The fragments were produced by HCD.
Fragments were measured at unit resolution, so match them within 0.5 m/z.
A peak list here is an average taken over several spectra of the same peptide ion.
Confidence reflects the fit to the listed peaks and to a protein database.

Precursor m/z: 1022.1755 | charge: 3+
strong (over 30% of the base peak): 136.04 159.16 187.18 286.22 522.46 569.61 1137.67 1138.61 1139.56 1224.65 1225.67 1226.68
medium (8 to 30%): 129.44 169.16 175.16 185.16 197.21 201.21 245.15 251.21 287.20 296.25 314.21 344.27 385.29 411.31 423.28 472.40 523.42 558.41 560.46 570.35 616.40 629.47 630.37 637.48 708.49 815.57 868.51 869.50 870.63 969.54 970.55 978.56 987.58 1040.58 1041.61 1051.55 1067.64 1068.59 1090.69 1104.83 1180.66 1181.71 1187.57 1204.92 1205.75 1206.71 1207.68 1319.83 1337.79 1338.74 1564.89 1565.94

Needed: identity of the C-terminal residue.
It is arginine (R).

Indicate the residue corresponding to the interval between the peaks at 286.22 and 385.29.
Between the peaks lies a gap of 99.07, matching valine (V), for which the residue mass is 99.07.

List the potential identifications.
SVVVLNDIHIDIMDYISPATC(+57.02)ADVTFR (99%)

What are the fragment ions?
1137.67: y10 | 1224.65: y11 | 1138.61: y10 13C | 1225.67: y11 13C | 136.04: Y immonium | 286.22: b3 | 187.18: b2 | 159.16: a2 | 569.61: y10^2 | 522.46: y4 | 969.54: y8 | 868.51: y7 | 708.49: y6 | 1205.75: b11 | 169.16: b2-H2O | 385.29: b4 | 1040.58: y9 | 1564.89: b14 | 869.50: y7 13C | 637.48: y5 | 175.16: y1 | 523.42: y4 13C | 423.28: y3 | 1090.69: b10 | 1337.79: y12